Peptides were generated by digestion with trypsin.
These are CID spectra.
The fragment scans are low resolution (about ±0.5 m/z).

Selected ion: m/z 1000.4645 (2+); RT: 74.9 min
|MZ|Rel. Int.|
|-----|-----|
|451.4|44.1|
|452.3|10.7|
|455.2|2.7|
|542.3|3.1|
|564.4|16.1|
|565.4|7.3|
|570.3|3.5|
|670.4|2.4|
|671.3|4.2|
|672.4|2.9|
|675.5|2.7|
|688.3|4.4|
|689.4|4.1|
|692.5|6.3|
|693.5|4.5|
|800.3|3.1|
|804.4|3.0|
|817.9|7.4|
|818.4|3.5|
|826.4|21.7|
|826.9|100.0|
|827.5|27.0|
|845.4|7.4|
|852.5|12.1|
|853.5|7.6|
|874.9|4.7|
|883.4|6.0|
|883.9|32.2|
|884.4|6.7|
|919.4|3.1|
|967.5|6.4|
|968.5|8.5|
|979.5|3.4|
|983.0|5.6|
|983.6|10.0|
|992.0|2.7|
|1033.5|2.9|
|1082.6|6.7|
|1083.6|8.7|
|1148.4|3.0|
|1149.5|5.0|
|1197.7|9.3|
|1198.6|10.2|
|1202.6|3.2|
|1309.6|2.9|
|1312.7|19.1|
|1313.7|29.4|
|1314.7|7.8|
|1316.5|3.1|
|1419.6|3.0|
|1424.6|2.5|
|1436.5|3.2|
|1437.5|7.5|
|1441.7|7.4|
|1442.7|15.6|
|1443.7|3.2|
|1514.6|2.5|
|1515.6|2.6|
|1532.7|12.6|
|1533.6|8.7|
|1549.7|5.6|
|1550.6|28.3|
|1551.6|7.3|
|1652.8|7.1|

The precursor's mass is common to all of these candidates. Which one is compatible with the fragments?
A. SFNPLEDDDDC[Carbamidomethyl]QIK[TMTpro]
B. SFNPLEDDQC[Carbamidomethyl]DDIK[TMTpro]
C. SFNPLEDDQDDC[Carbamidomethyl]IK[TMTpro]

Answer: A, SFNPLEDDDDC[Carbamidomethyl]QIK[TMTpro].

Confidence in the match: firm
Labelled peaks: y(1) at 451.4, y(1) 13C at 452.3, b(5)-NH3 at 542.3, y(2) at 564.4, y(2) 13C at 565.4, b(6)-H2O at 670.4, b(6)-NH3 at 671.3, y(3)-NH3 at 675.5, b(6) at 688.3, y(3) at 692.5, y(11)^2 at 826.9, y(4) at 852.5, y(4) 13C at 853.5, y(5) at 967.5, b(9) at 1033.5, y(6) at 1082.6, b(10) at 1148.4, y(7) at 1197.7, y(8) at 1312.7, b(12)-NH3 at 1419.6, y(9)-NH3 at 1424.6, b(12) at 1436.5, y(9) at 1441.7, b(13)-NH3 at 1532.7, b(13)-NH3 13C at 1533.6, b(13) at 1549.7